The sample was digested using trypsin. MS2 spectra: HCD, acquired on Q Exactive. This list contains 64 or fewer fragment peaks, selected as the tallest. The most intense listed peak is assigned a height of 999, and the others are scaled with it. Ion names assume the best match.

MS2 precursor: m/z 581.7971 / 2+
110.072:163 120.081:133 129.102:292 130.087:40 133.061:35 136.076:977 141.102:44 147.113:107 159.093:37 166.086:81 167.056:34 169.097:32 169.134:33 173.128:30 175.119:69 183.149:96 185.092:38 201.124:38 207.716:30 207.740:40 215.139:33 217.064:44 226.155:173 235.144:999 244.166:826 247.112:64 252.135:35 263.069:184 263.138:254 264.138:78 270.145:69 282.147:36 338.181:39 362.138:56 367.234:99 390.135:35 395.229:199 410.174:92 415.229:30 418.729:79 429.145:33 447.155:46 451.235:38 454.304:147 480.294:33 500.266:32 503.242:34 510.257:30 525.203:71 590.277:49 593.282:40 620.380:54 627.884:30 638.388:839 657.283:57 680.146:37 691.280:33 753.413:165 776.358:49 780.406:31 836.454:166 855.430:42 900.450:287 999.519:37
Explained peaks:
mz,ion
147.113,y1 +K
244.166,y2 +P
454.304,y4 +PI
638.388,y6 +PS
753.413,y7 +D
900.450,y8 +M(+15.99)
999.519,y9 +V
500.266,y9^2+
263.138,b2 +YV
410.174,b3 +M(+15.99)
525.203,b4 +D
129.102,y1-H2O
130.087,y1-NH3
226.155,y2-H2O
620.380,y6-H2O
836.454,y8-CH4SO
691.280,b6-H2O
855.430,b8-CH4SO
235.144,a2
185.092,PS internal
247.112,VM(+15.99) internal
263.069,M(+15.99)D internal
282.147,PSP internal
362.138,VM(+15.99)D internal
395.229,PSPI internal
447.155,M(+15.99)DPS internal
136.076,imm. Y
Sequences that fit: {"YVM(+15.99)DPSPIPK": "99%"}
Chemical formula: C53H83N11O16S | Theoretical neutral mass: 1161.5740 Da | Mass error: +4.9 ppm